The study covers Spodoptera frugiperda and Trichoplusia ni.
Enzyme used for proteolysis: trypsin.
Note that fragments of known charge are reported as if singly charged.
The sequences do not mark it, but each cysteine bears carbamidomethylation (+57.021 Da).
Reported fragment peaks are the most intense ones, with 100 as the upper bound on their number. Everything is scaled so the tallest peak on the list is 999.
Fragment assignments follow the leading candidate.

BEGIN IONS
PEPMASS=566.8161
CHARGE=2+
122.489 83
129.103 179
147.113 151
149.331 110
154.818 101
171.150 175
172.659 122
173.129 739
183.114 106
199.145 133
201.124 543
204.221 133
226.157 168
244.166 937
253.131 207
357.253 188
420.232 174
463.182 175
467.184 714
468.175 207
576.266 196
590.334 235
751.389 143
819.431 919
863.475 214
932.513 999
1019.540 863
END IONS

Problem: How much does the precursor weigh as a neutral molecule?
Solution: 1131.618 Da, found by subtracting 1.00728 from the m/z and multiplying the difference by 2.

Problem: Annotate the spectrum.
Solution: y8 at 932.513; y2 at 244.166; y7 at 819.431; y9 at 1019.540; a2 at 173.129; b2 at 201.124; y3 at 357.253; y1-H2O at 129.103; int DEFA at 463.182; y2-H2O at 226.157; y1 at 147.113; b2-H2O at 183.114

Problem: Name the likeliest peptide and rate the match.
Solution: LSLDEFALPK
Estimated confidence: confident

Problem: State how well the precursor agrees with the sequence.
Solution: The error is +0.1 ppm relative to the theoretical m/z of 566.8161.